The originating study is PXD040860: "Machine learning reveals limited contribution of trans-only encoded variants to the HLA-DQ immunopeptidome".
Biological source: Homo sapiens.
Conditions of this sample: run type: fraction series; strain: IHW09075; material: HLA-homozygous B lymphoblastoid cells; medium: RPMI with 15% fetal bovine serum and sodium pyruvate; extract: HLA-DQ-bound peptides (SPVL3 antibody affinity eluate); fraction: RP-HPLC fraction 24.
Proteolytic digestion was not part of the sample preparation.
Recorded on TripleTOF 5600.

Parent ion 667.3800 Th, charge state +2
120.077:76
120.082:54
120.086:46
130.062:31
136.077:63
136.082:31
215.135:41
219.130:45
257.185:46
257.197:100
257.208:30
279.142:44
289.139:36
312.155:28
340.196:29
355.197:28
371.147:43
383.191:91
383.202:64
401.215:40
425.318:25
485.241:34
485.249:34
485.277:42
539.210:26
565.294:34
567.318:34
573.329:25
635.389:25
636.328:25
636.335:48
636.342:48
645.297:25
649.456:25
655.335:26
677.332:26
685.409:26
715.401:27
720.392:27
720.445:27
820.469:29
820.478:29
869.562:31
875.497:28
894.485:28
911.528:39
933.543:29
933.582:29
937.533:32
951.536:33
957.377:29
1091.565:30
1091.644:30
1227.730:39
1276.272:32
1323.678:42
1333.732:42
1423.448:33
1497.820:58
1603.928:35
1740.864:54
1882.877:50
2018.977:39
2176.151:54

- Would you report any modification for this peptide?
  Yes (oxidation on M12).

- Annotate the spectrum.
  279.142 (y2) | 565.294 (y5) | 636.342 (y6) | 820.469 (y8) | 933.543 (y9) | 1091.644 (y11) | 401.215 (b4) | 869.562 (y9-64) | 312.155 (b3-18) | 383.191 (b4-18) | 567.318 (b6-18) | 215.135 (a2) | 635.389 (parent-64^2+)

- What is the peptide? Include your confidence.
  LESAIAIATGKM[+15.9949]L
Assignment confidence: very strong, 99%
Runners-up: none